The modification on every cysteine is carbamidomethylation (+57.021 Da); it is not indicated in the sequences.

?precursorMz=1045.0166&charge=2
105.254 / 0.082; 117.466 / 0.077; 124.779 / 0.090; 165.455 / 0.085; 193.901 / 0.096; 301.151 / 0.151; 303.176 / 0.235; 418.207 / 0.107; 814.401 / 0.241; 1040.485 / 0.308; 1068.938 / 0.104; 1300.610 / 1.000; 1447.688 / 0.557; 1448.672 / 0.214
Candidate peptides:
- LETAQVFPYPEPLADDQR [90%]
Mods: none
Formula: C94H141N23O31
Share of listed intensity explained: 78%
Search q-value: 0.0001
Measured neutral mass: 2088.019 Da
Residues whose order the peaks leave open: L1-V6, P8-Y9, P10-E11, P12-D15, Q17-R18
Ion assignments: 1300.610 = y11, 1447.688 = y12, 1040.485 = y9, 814.401 = y7, 303.176 = y2, 301.151 = internal-TAQ, 418.207 = y3

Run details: Protein cleavage by trypsin. Fragment spectra were generated by HCD and measured on Q Exactive.